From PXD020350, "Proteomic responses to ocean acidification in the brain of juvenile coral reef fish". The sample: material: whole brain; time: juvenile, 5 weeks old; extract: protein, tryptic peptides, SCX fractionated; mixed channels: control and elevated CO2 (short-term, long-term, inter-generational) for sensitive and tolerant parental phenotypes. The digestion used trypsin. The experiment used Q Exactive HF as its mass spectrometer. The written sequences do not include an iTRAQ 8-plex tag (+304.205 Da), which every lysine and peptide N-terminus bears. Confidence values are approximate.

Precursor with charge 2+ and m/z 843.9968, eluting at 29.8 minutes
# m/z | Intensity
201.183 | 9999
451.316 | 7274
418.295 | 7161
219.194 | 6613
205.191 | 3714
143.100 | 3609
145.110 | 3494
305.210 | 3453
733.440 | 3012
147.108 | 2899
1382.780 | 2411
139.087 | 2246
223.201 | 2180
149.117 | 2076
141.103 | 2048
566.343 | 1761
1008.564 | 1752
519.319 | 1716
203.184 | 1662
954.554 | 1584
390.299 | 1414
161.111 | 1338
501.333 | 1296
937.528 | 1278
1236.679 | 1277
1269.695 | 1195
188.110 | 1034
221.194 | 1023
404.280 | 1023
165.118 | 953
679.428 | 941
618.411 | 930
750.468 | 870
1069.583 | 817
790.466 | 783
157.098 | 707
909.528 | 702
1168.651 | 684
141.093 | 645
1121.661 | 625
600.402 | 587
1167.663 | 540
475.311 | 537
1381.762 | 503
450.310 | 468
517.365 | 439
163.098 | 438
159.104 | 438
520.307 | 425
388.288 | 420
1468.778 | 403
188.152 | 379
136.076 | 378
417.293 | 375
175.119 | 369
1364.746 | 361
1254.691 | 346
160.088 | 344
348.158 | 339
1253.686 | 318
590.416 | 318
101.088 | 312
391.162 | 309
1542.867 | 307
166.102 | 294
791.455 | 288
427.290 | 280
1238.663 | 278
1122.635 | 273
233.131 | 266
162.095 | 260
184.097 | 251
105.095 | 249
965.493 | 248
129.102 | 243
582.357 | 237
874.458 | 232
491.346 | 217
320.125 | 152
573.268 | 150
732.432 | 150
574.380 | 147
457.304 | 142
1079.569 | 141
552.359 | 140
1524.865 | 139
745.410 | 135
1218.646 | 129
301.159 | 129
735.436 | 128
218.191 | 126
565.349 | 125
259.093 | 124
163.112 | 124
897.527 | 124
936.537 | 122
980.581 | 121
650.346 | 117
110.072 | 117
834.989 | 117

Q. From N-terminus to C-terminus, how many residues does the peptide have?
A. Residue count: 10.

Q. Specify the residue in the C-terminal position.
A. K = lysine.

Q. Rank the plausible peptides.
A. LTVDGFAIDK 99%

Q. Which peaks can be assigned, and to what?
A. 451.316 (y1), 566.343 (y2), 679.428 (y3), 750.468 (y4), 897.527 (y5), 954.554 (y6), 1069.583 (y7), 1168.651 (y8), 1269.695 (y9), 418.295 (b1), 618.411 (b3), 733.440 (b4), 790.466 (b5), 937.528 (b6), 1008.564 (b7), 1121.661 (b8), 1236.679 (b9), 936.537 (y6-H2O), 501.333 (b2-H2O), 600.402 (b3-H2O), 390.299 (a1), 491.346 (a2), 590.416 (a3), 909.528 (a6), 834.989 (p-H2O++), 320.125 (internal-DGF), 391.162 (internal-DGFA), 305.210 (whole tag)

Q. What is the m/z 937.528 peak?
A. m/z 937.528 corresponds to b6, i.e. the first 6 residues (LTVDGF), charge 1+.

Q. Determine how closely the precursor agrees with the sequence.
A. Taking 843.9979 as the calculated m/z, the error equals -1.4 ppm.